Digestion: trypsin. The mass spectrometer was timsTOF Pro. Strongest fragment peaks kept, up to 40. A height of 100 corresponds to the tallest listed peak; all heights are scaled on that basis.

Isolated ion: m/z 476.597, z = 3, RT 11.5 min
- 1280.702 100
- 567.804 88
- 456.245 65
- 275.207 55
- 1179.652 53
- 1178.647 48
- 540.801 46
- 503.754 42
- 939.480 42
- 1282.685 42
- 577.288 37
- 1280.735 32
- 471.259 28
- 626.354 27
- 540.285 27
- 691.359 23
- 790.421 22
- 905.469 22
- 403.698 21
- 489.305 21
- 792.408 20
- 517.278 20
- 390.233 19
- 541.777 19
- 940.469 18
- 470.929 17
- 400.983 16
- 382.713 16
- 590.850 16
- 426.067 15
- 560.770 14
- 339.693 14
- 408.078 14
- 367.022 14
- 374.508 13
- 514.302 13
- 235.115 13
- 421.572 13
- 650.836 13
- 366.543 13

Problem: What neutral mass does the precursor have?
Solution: Neutral mass = 3 × (m/z − 1.00728) = 1426.769 Da.

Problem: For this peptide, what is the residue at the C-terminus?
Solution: Lysine, i.e. K.

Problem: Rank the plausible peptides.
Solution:
1. FTVNRSPHVDKK, probability 99%

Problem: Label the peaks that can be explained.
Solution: 1280.702 y11; 275.207 y2; 1179.652 y10; 540.801 y9++; 939.480 b8; 577.288 b10++; 626.354 y5; 489.305 y4; 390.233 y3

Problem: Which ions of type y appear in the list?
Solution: y2, y3, y4, y5, y9, y10 and y11.

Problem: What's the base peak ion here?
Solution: The signal at m/z 1280.702 is annotated y11: the last 11 residues (TVNRSPHVDKK), charge 1+.